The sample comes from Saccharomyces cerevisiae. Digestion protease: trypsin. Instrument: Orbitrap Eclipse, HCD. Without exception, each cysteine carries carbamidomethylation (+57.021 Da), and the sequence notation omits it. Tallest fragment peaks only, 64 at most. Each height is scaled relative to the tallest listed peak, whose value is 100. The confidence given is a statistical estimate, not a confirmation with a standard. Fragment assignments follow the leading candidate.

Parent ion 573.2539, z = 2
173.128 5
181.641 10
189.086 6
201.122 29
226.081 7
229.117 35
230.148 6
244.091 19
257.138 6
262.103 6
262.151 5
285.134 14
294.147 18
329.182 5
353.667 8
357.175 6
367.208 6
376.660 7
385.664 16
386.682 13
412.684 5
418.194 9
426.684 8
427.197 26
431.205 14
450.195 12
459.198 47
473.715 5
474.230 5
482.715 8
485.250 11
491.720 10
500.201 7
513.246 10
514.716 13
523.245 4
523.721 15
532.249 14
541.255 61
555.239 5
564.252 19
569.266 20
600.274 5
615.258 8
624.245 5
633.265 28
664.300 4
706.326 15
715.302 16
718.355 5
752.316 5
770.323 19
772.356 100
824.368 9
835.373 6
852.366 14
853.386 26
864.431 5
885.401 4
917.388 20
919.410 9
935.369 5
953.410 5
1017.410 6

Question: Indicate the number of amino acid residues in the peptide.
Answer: 9 amino acid residues.

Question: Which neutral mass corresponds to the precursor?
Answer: 1144.493 Da, which is the difference m/z − 1.00728 multiplied by 2.

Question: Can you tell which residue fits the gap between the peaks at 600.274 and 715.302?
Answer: A difference of 115.028 is observed; it matches aspartate (D), residue mass 115.027.

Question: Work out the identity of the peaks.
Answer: 294.147: y_2 +M[Oxidation]K, 431.205: y_3 +H, 633.265: y_5 +SD, 770.323: y_6 +H, 385.664: y_6^2, 917.388: y_7 +F, 459.198: y_7^2, 523.721: y_8^2 +E, 229.117: b_2 +VE, 513.246: b_4 +FH, 600.274: b_5 +S, 715.302: b_6 +D, 852.366: b_7 +H, 426.684: b_7^2, 500.201: b_8^2 +M[Oxidation], 230.148: y_2-CH4SO, 367.208: y_3-CH4SO, 569.266: y_5-CH4SO, 615.258: y_5-H2O, 706.326: y_6-CH4SO, 752.316: y_6-H2O, 353.667: y_6-CH4SO^2, 376.660: y_6-H2O^2, 853.386: y_7-CH4SO, 427.197: y_7-CH4SO^2, 450.195: y_7-H2O^2, 491.720: y_8-CH4SO^2, 514.716: y_8-H2O^2, 201.122: a_2, 485.250: a_4, 824.368: a_7, 541.255: p-CH4SO^2, 564.252: p-H2O^2, 257.138: internal FH-CO, 285.134: internal FH

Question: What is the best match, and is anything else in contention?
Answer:
* VEFHSDHM[Oxidation]K 99%